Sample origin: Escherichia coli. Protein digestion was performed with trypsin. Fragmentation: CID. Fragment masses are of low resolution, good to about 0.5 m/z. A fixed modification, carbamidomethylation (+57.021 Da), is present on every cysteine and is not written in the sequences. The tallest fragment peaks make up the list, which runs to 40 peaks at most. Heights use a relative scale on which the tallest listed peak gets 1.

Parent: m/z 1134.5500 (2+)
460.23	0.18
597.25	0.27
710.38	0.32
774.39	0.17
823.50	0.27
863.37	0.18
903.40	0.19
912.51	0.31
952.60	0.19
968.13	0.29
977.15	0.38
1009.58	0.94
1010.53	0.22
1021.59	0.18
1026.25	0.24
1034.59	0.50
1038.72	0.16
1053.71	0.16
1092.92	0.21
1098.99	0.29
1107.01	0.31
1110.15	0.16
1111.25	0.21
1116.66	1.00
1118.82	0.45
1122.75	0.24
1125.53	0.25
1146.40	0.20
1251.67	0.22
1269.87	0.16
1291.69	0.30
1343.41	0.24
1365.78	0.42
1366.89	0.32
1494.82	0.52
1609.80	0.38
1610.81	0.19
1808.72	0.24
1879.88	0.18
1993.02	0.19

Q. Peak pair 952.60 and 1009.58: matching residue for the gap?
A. The gap equals 56.98 and corresponds to glycine (G), which has a residue mass of 57.02.

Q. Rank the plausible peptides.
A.
1) AEDETLDENELGEILHAIEK [99%]

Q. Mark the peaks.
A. 460.23 is y4, 597.25 is y5, 710.38 is y6, 774.39 is b7, 823.50 is y7, 903.40 is b8, 912.51 is y16^2, 952.60 is y8, 968.13 is y17-H2O^2, 977.15 is y17^2, 1009.58 is y9, 1010.53 is y9 isotope, 1034.59 is y18^2, 1098.99 is y19^2, 1122.75 is y10, 1125.53 is p-H2O^2, 1146.40 is b10, 1251.67 is y11, 1365.78 is y12, 1366.89 is y12 isotope, 1494.82 is y13, 1609.80 is y14, 1610.81 is y14 isotope, 1808.72 is b16, 1879.88 is b17, 1993.02 is b18

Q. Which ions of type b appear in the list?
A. b7, b8, b10, b16, b17 and b18.